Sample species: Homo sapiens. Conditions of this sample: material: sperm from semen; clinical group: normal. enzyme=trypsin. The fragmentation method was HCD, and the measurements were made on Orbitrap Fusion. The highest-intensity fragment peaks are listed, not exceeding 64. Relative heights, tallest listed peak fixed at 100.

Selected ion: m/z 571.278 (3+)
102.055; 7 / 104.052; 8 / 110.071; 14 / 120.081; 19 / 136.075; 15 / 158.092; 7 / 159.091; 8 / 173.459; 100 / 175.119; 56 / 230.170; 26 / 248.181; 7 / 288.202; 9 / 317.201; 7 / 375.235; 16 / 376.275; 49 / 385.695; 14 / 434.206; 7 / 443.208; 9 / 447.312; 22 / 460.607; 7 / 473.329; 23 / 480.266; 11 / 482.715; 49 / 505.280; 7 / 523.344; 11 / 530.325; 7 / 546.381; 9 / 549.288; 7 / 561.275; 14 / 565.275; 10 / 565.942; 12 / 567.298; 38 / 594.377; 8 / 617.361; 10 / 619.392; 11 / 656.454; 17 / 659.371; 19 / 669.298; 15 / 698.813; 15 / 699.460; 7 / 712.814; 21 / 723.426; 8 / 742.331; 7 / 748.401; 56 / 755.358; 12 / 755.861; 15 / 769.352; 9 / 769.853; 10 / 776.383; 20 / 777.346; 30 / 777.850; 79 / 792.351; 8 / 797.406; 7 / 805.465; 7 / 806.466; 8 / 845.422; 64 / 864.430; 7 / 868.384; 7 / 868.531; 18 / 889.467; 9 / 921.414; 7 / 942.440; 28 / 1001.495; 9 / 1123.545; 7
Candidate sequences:
  (tmt)-SYSPYDMLESIR with a sodium ion in place of a proton (+21.982 Da) (unlocalised) 0.90
Precursor neutral mass: 1710.812 Da
What each peak is: 175.12 is y1 +R, 288.20 is y2 +I, 375.24 is y3 +S, 617.36 is y5 +LE, 748.40 is y6 +M, 443.21 is y7²⁺ +D(na), 317.20 is b1 +(tmt)-S, 480.27 is b2 +Y, 567.30 is b3 +S, 158.09 is y1-NH3, 868.38 is y7-NH3, 434.21 is y7-H2O²⁺, 549.29 is b3-H2O, 565.28 is precursor-H2O³⁺, 102.06 is immonium E, 104.05 is immonium M, 136.08 is immonium Y, 230.17 is intact tag